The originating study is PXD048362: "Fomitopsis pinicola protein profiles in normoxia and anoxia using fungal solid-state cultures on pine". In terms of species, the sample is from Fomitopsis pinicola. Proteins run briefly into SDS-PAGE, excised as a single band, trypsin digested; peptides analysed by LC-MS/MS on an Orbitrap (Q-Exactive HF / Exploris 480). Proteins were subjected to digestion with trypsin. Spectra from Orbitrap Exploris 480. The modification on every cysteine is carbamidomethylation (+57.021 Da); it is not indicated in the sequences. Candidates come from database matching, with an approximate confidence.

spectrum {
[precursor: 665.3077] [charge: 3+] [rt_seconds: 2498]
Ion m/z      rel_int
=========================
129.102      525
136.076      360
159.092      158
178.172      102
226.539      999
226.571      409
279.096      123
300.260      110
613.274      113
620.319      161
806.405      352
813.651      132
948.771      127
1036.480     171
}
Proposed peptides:
#1 YDIKEDGHTEWVSCVR - 90%
Modified residues: only the fixed ones | Chemical formula: C86H128N24O29S | Calculated mass: 1992.9000 Da | Bonds covered: 4 of 15 | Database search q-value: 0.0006
Annotation: Imm-Y (136.08) | Imm-W (159.09) | b2 (279.10) | y5 (620.32) | y6 (806.41) | y8 (1036.48)